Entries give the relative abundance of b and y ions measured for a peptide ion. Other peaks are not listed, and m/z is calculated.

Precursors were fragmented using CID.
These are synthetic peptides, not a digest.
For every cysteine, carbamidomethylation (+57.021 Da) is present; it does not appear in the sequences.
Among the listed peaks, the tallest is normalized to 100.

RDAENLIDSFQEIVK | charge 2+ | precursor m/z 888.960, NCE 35
927.453 <100> <b8>
850.467 <69> <y7>
812.426 <46> <b7>
709.831 <39> <b12^2+>
1418.655 <38> <b12>
1531.739 <29> <b13>
1161.553 <25> <b10>
1630.807 <22> <b14>
699.342 <21> <b6>
1289.612 <15> <b11>
965.494 <15> <y8>
1014.485 <13> <b9>
1305.705 <11> <y11>
472.215 <9> <b4>
586.258 <8> <b5>
1505.785 <7> <y13>
653.356 <6> <y11^2+>
359.265 <6> <y3>
1078.578 <6> <y9>
645.310 <5> <b11^2+>
488.308 <5> <y4>
763.435 <4> <y6>
766.373 <3> <b13^2+>
272.135 <3> <b2>
1191.662 <3> <y10>
616.366 <3> <y5>
753.396 <2> <y13^2+>
596.335 <2> <y10^2+>
507.746 <2> <b9^2+>
1620.812 <2> <y14>
406.717 <2> <b7^2+>
581.280 <1> <b10^2+>
815.907 <1> <b14^2+>
464.230 <1> <b8^2+>
343.172 <1> <b3>
1434.747 <1> <y12>
483.251 <1> <y8^2+>

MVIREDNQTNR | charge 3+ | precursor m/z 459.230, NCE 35
573.286 <100> <y9^2+>
622.821 <54> <y10^2+>
231.116 <17> <b2>
390.210 <12> <y3>
516.745 <7> <y8^2+>
438.694 <7> <y7^2+>
429.711 <7> <b7^2+>
493.740 <5> <b8^2+>
175.119 <5> <y1>
518.268 <5> <y4>
344.200 <4> <b3>
601.285 <4> <b10^2+>
372.689 <3> <b6^2+>
544.264 <3> <b9^2+>
289.162 <3> <y2>
632.311 <2> <y5>
629.344 <2> <b5>
374.173 <2> <y6^2+>
250.654 <2> <b4^2+>
259.638 <2> <y4^2+>
744.371 <2> <b6>
500.301 <1> <b4>
858.414 <1> <b7>
315.176 <1> <b5^2+>
316.659 <1> <y5^2+>
747.338 <1> <y6>
195.608 <1> <y3^2+>
876.381 <1> <y7>
145.085 <1> <y2^2+>
986.472 <1> <b8>

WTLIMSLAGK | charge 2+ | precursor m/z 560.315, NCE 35
832.496 <100> <y8>
514.302 <47> <b4>
606.328 <45> <y6>
719.412 <39> <y7>
475.287 <31> <y5>
288.134 <27> <b2>
388.255 <23> <y4>
845.459 <20> <b7>
401.218 <14> <b3>
360.210 <14> <y7^2+>
973.518 <11> <b9>
933.544 <11> <y9>
732.375 <7> <b6>
204.134 <6> <y2>
645.343 <6> <b5>
916.496 <6> <b8>
275.171 <4> <y3>
238.147 <1> <y5^2+>

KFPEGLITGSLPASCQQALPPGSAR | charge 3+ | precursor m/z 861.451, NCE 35
584.315 <100> <y6>
1000.019 <69> <b19^2+>
943.477 <16> <b18^2+>
943.525 <16> <b9>
720.357 <15> <y14^2+>
697.399 <12> <y7>
843.930 <11> <b16^2+>
768.436 <9> <y8>
1143.641 <9> <b11>
899.449 <5> <y18^2+>
907.959 <5> <b17^2+>
785.456 <5> <b7>
1125.583 <4> <b22^2+>
487.262 <4> <y5>
820.415 <4> <y16^2+>
776.899 <4> <y15^2+>
1048.546 <4> <b20^2+>
896.495 <3> <y9>
292.661 <3> <y6^2+>
672.372 <3> <b6>
1154.092 <3> <y23^2+>
1030.557 <3> <b10>
1227.626 <3> <y24^2+>
1204.618 <3> <b24^2+>
886.503 <2> <b8>
1169.099 <2> <b23^2+>
779.900 <2> <b15^2+>
1024.553 <2> <y10>
1097.072 <2> <b21^2+>
636.312 <2> <y12^2+>
1105.565 <1> <y22^2+>
390.210 <1> <y4>
1311.731 <1> <b13>
1184.584 <1> <y11>
559.287 <1> <b5>
1439.706 <1> <y14>
1012.533 <1> <y20^2+>
1999.032 <1> <b19>
1342.653 <1> <y13>
1271.616 <1> <y12>
1041.044 <1> <y21^2+>
955.991 <1> <y19^2+>
1398.763 <1> <b14>
656.369 <1> <b13^2+>
472.266 <1> <b9^2+>
572.324 <1> <b11^2+>
333.188 <1> <y3>
512.780 <1> <y10^2+>
502.266 <1> <b4>
1558.793 <1> <b15>
276.171 <1> <b2>
1686.852 <1> <b16>
246.156 <1> <y2>
336.689 <1> <b6^2+>
244.135 <1> <y5^2+>
393.231 <1> <b7^2+>
373.223 <1> <b3>
349.203 <1> <y7^2+>
1552.790 <1> <y15>
1696.844 <1> <y17>
1885.948 <1> <b18>

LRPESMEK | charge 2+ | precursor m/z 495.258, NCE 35
843.403 <100> <b7>
720.323 <62> <y6>
714.360 <55> <b6>
270.192 <23> <b2>
583.320 <10> <b5>
276.155 <10> <y2>
147.113 <6> <y1>
422.205 <6> <b7^2+>
438.716 <6> <y7^2+>
407.196 <5> <y3>
357.684 <4> <b6^2+>
360.665 <2> <y6^2+>
367.245 <1> <b3>
623.271 <1> <y5>
312.139 <1> <y5^2+>
876.424 <1> <y7>
292.164 <1> <b5^2+>
248.648 <1> <b4^2+>
496.288 <1> <b4>

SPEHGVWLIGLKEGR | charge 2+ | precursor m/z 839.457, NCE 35
682.893 <100> <y12^2+>
1071.631 <80> <y9>
659.369 <59> <b12^2+>
659.383 <59> <y6>
1227.721 <52> <y11>
772.468 <36> <y7>
885.552 <31> <y8>
747.415 <31> <y13^2+>
1019.531 <29> <b9>
607.283 <23> <b6>
1170.699 <18> <y10>
906.447 <18> <b8>
793.363 <15> <b7>
1189.636 <10> <b11>
489.278 <10> <y4>
1364.780 <10> <y12>
795.941 <8> <y14^2+>
602.362 <7> <y5>
614.364 <7> <y11^2+>
451.194 <7> <b4>
1076.552 <6> <b10>
508.215 <6> <b5>
361.183 <5> <y3>
1446.774 <4> <b13>
1317.731 <4> <b12>
1493.822 <3> <y13>
1503.795 <1> <b14>
752.401 <1> <b14^2+>
538.780 <1> <b10^2+>
585.853 <1> <y10^2+>
314.135 <1> <b3>
536.319 <1> <y9^2+>
510.269 <1> <b9^2+>
397.185 <1> <b7^2+>
443.279 <1> <y8^2+>
595.322 <1> <b11^2+>
1590.875 <1> <y14>

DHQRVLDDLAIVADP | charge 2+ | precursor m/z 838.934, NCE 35
781.402 <100> <b14^2+>
781.420 <100> <y14^2+>
638.836 <29> <b11^2+>
688.370 <28> <b12^2+>
723.889 <17> <b13^2+>
1276.664 <12> <b11>
582.294 <11> <b10^2+>
401.203 <5> <y4>
1163.580 <5> <b10>
1092.543 <3> <b9>
749.405 <3> <b6>
864.432 <3> <b7>
698.408 <3> <y7>
979.459 <2> <b8>
1375.733 <2> <b12>
546.775 <2> <b9^2+>
813.435 <2> <y8>
585.324 <1> <y6>
636.321 <1> <b5>
514.287 <1> <y5>
1561.797 <1> <b14>
1561.833 <1> <y14>
1446.770 <1> <b13>
302.135 <1> <y3>
928.462 <1> <y9>
537.253 <1> <b4>
490.233 <1> <b8^2+>
381.152 <1> <b3>
253.093 <1> <b2>
1041.546 <1> <y10>
1424.774 <1> <y13>
1296.716 <1> <y12>
1140.615 <1> <y11>

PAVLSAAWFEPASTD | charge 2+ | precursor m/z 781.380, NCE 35
1072.546 <100> <b10>
943.504 <82> <b9>
490.214 <76> <y5>
766.325 <72> <y7>
619.257 <68> <y6>
952.405 <56> <y8>
610.356 <49> <b7>
796.435 <37> <b8>
1023.442 <17> <y9>
539.319 <12> <b6>
1240.636 <12> <b12>
1181.511 <6> <y11>
1327.668 <6> <b13>
1294.595 <5> <y12>
1094.479 <4> <y10>
468.282 <4> <b5>
322.124 <3> <y3>
381.250 <3> <b4>
235.092 <2> <y2>
268.166 <2> <b3>
1169.599 <1> <b11>
393.162 <1> <y4>
1393.663 <1> <y13>
1428.716 <1> <b14>

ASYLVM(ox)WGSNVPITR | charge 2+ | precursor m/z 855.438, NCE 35
486.303 <100> <y4>
1224.572 <80> <b11>
1029.548 <21> <y9>
1176.583 <20> <y10>
585.372 <16> <y5>
843.468 <15> <y8>
786.447 <11> <y7>
1275.651 <7> <y11>
1125.503 <7> <b10>
776.403 <7> <y13^2+>
681.328 <6> <b6>
699.415 <6> <y6>
924.428 <5> <b8>
534.292 <4> <b5>
1535.756 <4> <b14>
1434.709 <4> <b13>
867.407 <4> <b7>
1011.460 <4> <b9>
276.167 <3> <y2>
435.224 <3> <b4>
694.871 <2> <y12^2+>
389.251 <2> <y3>
638.329 <1> <y11^2+>
588.795 <1> <y10^2+>
1321.625 <1> <b12>
819.919 <1> <y14^2+>
322.140 <1> <b3>
1388.735 <1> <y12>
1551.799 <1> <y13>

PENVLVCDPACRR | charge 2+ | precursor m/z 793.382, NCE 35
659.341 <100> <y5>
927.424 <76> <b8>
680.335 <24> <y11^2+>
652.366 <14> <b6>
553.298 <12> <b5>
440.214 <9> <b4>
341.146 <7> <b3>
1411.646 <3> <b12>
774.368 <3> <y6>
812.397 <3> <b7>
934.398 <2> <y7>
573.779 <1> <y9^2+>
744.856 <1> <y12^2+>
1033.467 <1> <y8>
623.313 <1> <y10^2+>
517.237 <1> <y8^2+>
562.288 <1> <y4>
706.326 <1> <b12^2+>
227.103 <1> <b2>
331.220 <1> <y2>
1146.551 <1> <y9>
1095.514 <1> <b10>
491.251 <1> <y3>
1245.619 <1> <y10>
1255.545 <1> <b11>
1024.477 <1> <b9>
1359.662 <1> <y11>
1488.705 <1> <y12>

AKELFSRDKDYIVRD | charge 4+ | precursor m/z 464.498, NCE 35
552.618 <100> <y13^3+>
389.214 <32> <y3>
595.812 <18> <b10^2+>
442.266 <17> <b4>
509.604 <17> <y12^3+>
502.298 <16> <y4>
707.360 <15> <y11^2+>
397.544 <13> <b10^3+>
665.362 <10> <y5>
451.898 <10> <b11^3+>
595.316 <8> <y14^3+>
474.251 <7> <b8^2+>
589.334 <5> <b5>
200.139 <5> <b2>
633.826 <4> <y10^2+>
677.344 <4> <b11^2+>
489.593 <4> <b12^3+>
538.298 <4> <b9^2+>
780.389 <3> <y6>
333.184 <3> <y5^2+>
828.423 <2> <y13^2+>
471.909 <2> <y11^3+>
590.309 <2> <y9^2+>
329.182 <2> <b3>
763.902 <2> <y12^2+>
290.146 <2> <y2>
454.745 <2> <y7^2+>
422.886 <2> <y10^3+>
512.259 <1> <y8^2+>
416.737 <1> <b7^2+>
390.698 <1> <y6^2+>
574.649 <1> <b14^3+>
522.616 <1> <b13^3+>
393.875 <1> <y9^3+>
341.842 <1> <y8^3+>
195.111 <1> <y3^2+>
947.495 <1> <b8>
295.171 <1> <b5^2+>
733.886 <1> <b12^2+>
278.161 <1> <b7^3+>
676.366 <1> <b6>
783.420 <1> <b13^2+>
359.201 <1> <b9^3+>
165.095 <1> <b3^2+>
134.045 <1> <y1>
908.484 <1> <y7>
1023.511 <1> <y8>
832.468 <1> <b7>
1075.589 <1> <b9>
861.470 <1> <b14^2+>
338.687 <1> <b6^2+>

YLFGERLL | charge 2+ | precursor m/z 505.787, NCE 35
734.420 <100> <y6>
277.155 <33> <b2>
587.351 <26> <y5>
367.713 <10> <y6^2+>
424.223 <9> <b3>
424.255 <9> <y7^2+>
440.240 <4> <b7^2+>
530.330 <3> <y4>
401.287 <3> <y3>
879.472 <3> <b7>
766.388 <3> <b6>
847.504 <2> <y7>
245.186 <2> <y2>
481.245 <1> <b4>
610.287 <1> <b5>
383.698 <1> <b6^2+>
294.179 <1> <y5^2+>